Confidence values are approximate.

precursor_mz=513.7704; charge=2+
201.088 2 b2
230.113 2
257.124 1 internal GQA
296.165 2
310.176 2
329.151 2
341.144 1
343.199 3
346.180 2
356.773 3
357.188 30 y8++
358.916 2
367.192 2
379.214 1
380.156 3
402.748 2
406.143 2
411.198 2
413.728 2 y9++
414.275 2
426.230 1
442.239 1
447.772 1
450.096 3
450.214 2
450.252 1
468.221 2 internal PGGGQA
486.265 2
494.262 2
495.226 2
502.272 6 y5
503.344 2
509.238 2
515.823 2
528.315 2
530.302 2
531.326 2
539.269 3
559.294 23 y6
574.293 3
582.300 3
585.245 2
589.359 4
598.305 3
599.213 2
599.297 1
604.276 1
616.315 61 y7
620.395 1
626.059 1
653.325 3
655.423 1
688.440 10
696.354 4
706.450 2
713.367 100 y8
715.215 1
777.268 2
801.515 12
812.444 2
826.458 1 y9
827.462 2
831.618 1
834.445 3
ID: EALPGGGQAAR
Match confidence: 0.99
Elemental formula: C42H71N15O15
Calculated monoisotopic mass: 1025.5254 Da
Precursor mass error: +0.8 ppm
Matched intensity: 65%
Bonds covered: 5 of 10
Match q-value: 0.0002
Observed mass: 1025.526 Da
Residues the ladder does not order: E1-A2, G7-R11

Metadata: The sample was obtained from Ovis aries. Proteomic profiling of biodegradable small-diameter tissue-engineered vascular grafts explanted from the sheep carotid artery after long-term implantation, to find molecular signatures of graft remodelling or failure. Grafts are compared with intact contralateral carotid arteries from the same animals. Proteins were digested with trypsin. Spectrometer: timsTOF Pro.